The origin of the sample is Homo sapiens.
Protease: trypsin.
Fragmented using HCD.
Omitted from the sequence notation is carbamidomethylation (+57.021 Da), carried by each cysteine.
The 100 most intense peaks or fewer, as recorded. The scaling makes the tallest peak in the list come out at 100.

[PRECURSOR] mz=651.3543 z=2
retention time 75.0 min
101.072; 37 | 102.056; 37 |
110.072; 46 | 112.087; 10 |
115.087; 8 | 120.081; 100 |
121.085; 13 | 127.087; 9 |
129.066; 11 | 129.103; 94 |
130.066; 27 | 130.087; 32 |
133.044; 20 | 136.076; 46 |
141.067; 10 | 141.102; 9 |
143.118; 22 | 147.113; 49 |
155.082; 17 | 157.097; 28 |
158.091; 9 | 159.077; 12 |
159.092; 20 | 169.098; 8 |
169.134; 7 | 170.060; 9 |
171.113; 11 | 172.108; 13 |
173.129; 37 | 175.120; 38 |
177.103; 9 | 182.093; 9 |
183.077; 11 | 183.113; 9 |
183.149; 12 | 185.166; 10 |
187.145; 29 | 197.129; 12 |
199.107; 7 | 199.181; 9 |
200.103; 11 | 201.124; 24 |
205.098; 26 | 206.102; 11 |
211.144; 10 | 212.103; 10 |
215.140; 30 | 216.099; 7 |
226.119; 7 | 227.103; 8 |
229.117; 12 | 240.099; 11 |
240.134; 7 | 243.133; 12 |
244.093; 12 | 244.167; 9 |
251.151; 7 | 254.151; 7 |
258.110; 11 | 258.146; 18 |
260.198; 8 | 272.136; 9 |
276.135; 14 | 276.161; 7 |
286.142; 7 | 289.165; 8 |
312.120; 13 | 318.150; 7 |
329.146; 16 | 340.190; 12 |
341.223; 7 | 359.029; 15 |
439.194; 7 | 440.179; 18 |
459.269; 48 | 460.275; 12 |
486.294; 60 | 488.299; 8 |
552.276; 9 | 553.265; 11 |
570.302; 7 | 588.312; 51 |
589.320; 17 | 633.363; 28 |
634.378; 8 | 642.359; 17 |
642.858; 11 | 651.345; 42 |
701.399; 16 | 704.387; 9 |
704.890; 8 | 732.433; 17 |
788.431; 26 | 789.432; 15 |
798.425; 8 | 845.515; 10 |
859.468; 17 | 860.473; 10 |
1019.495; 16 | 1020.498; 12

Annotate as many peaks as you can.
147.11 is y1 | 486.29 is y4 | 633.36 is y5 | 732.43 is y6 | 845.52 is y7 | 200.10 is b2 | 329.15 is b3 | 129.10 is y1-H2O | 130.09 is y1-NH3 | 258.15 is y2-H2O | 182.09 is b2-H2O | 183.08 is b2-NH3 | 312.12 is b3-NH3 | 439.19 is b4-H2O | 440.18 is b4-NH3 | 552.28 is b5-H2O | 553.27 is b5-NH3 | 798.43 is b7-H2O | 101.07 is a1 | 172.11 is a2 | 642.36 is parent-H2O++ | 340.19 is internal-PLE | 102.06 is E immonium | 120.08 is F immonium | 121.09 is F immonium M+1 | 642.86 is parent-H2O++ M+1

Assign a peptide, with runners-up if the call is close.
QAEQLVFPLEK
Estimated confidence: probable
Probable co-eluting peptide: GVESQGM[+15.9949]LLCASIEGINR, 3+, precursor 650.66. Ions: 157.10 is b2 | 175.12 is y1 | 286.14 is b3 | 289.17 is y2 | 459.27 is y4 | 588.31 is y5 | 701.40 is y6 | 788.43 is y7 | 859.47 is y8 | 1019.50 is y9